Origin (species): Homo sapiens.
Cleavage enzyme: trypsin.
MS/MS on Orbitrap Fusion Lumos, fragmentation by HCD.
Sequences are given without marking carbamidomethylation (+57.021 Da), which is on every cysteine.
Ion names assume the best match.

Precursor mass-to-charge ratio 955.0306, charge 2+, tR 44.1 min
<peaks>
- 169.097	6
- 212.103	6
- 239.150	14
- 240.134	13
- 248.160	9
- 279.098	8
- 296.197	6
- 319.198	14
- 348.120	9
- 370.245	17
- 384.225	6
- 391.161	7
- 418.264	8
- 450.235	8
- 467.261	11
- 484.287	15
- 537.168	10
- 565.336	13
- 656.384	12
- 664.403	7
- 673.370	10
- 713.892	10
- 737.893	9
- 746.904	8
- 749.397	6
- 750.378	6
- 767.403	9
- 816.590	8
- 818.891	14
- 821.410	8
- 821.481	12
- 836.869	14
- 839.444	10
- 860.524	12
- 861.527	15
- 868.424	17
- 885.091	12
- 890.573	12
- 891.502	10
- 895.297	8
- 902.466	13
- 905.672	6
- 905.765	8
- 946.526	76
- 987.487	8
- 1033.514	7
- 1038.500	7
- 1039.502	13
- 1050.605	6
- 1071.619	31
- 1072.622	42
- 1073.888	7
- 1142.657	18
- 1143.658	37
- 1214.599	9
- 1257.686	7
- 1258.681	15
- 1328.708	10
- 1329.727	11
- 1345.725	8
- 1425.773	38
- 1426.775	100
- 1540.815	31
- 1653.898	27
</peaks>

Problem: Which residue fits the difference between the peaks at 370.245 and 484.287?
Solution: The residue matching the gap of 114.042 is asparagine (N), residue mass 114.043.

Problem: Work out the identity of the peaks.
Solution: b2-H2O = 239.15, b2-NH3 = 240.13, y2 = 248.16, int PVV = 296.20, y3 = 319.20, b3 = 370.25, y4 = 418.26, b4-NH3 = 467.26, b4 = 484.29, y5 = 565.34, y6 = 664.40, b14-NH3^2 = 737.89, b7-H2O = 749.40, b7-NH3 = 750.38, b7 = 767.40, b8-NH3 = 821.41, y8 = 860.52, precursor-NH3^2 = 946.53, y10 = 1071.62, y11 = 1142.66, y12 = 1257.69, y13 = 1328.71, y14 = 1425.77

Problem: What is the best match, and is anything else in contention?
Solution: QKLNPADAPNPVVFVATK
Chance of being right: 99%
Runners-up: none

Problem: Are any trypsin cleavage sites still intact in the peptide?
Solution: Uncut after K2; total 1.

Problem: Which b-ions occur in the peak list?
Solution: b3, b4 and b7.